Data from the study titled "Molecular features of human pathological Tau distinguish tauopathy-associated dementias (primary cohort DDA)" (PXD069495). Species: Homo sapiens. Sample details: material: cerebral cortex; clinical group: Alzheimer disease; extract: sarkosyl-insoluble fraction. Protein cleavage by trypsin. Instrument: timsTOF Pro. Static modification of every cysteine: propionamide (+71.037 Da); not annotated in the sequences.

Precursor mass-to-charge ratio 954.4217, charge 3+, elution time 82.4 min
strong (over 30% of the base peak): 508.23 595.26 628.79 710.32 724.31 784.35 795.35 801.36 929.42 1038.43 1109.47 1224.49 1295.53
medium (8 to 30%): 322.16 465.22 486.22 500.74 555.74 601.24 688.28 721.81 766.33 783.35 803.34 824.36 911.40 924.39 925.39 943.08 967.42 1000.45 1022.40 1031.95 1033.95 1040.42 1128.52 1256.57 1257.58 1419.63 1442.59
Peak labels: y2 +M(+15.99)R 322.16; y3 +W 508.23; y4 +S 595.26; y5 +E 724.31; y6 +A 795.35; y7 +E 924.39; y8 +N 1038.43; y9 +A 1109.47; y10 +D 1224.49; y11 +A 1295.53; y12 +F 1442.59; y12++ 721.81; y13++ +Y 803.34; b4 486.22; b5 +D 601.24; b6 +S 688.28; b7 +L 801.36; b8 +Q 929.42; b9 +A 1000.45; b10 +Q 1128.52; b11 +Q 1256.57; b12 +Y 1419.63; b7-H2O 783.35; b8-H2O 911.40; b11 M+1 1257.58
Ranking: {"QDLEDSLQAQQYFADANEAESWM(+15.99)R": 0.98}
Intensity explained: 71%
Backbone bonds with an ion: 19 of 23
Species: Homo sapiens
Neutral mass: 2860.243 Da